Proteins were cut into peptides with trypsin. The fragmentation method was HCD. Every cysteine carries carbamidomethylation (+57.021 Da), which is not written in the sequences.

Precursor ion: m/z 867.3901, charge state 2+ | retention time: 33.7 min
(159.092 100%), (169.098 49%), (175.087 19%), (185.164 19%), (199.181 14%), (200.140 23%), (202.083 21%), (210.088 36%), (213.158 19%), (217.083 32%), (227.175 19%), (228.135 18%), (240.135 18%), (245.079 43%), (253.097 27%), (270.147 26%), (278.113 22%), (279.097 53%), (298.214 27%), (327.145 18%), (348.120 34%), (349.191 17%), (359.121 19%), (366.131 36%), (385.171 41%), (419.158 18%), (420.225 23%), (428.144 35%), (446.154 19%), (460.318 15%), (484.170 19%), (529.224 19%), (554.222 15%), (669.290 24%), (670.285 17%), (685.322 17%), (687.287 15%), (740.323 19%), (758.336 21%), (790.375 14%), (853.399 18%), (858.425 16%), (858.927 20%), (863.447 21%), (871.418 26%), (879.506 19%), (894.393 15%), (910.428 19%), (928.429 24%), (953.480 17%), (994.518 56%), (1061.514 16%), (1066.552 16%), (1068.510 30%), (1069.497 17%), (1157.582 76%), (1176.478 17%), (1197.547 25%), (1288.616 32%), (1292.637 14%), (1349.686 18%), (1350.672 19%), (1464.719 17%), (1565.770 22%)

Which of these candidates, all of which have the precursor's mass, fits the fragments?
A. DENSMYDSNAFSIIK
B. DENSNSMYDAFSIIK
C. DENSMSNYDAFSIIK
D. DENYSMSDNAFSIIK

A, that is, DENSMYDSNAFSIIK. b and y ion matches: 8 for A, 5 for B, 6 for C and 4 for D.

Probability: 0.99
Explained peaks: 1157.582 [y10]; 994.518 [y9]; 245.079 [b2]; 366.131 [YDS internal]; 428.144 [b4-H2O]; 348.120 [YDS-H2O internal]; 217.083 [a2]; 1288.616 [y11]; 879.506 [y8]; 359.121 [b3]; 446.154 [b4]; 460.318 [y4]